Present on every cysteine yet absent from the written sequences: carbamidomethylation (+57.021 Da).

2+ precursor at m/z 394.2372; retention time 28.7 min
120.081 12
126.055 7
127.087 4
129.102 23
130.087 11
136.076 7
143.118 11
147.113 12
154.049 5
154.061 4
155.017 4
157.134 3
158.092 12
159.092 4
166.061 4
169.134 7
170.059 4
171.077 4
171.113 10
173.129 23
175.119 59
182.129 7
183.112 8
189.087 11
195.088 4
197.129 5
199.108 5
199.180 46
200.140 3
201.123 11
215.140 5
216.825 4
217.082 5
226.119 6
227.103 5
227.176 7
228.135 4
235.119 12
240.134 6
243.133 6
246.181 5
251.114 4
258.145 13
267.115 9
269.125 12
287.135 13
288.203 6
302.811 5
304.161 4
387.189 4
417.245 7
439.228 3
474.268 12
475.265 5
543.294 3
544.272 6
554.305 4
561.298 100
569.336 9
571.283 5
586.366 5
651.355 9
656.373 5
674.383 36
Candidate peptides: {"ILSGLER": "high, 99%"}
Formula: C34H62N10O11
Calculated monoisotopic mass: 786.4600 Da
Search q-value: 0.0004
Organism: Proteus mirabilis
Precursor neutral mass: 786.460 Da
Order not fixed by the main ion series: none
Annotation:
120.081 12 ?
126.055 7 ?
127.087 4 ?
129.102 23 ?
130.087 11 ?
136.076 7 ?
143.118 11 internal GL-CO
147.113 12 ?
154.049 5 ?
154.061 4 ?
155.017 4 ?
157.134 3 ?
158.092 12 y1-NH3+
159.092 4 ?
166.061 4 ?
169.134 7 ?
170.059 4 ?
171.077 4 ?
171.113 10 internal GL
173.129 23 internal LS-CO
175.119 59 y1+
182.129 7 ?
183.112 8 internal LS-H2O
189.087 11 ?
195.088 4 ?
197.129 5 ?
199.108 5 ?
199.180 46 a2+
200.140 3 ?
201.123 11 internal LS
215.140 5 internal LE-CO
216.825 4 ?
217.082 5 ?
226.119 6 ?
227.103 5 ?
227.176 7 b2+
228.135 4 ?
235.119 12 ?
240.134 6 internal LSG-H2O
243.133 6 internal LE
246.181 5 ?
251.114 4 ?
258.145 13 internal LSG
267.115 9 ?
269.125 12 ?
287.135 13 y2-NH3+
288.203 6 ?
302.811 5 ?
304.161 4 y2+
387.189 4 internal SGLE
417.245 7 y3+
439.228 3 ?
474.268 12 y4+
475.265 5 ?
543.294 3 ?
544.272 6 y5-NH3+
554.305 4 ?
561.298 100 y5+
569.336 9 ?
571.283 5 ?
586.366 5 ?
651.355 9 ?
656.373 5 y6-H2O+
674.383 36 y6+

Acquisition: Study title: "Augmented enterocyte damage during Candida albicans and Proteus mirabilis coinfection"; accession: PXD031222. The study covers Candida albicans and Proteus mirabilis HI4320. Sample details: strain: HI4320; medium: KBM cell culture medium; treatment: none (unconditioned medium); time: 5 h. Proteolytic enzyme: trypsin. MS used: Q Exactive HF.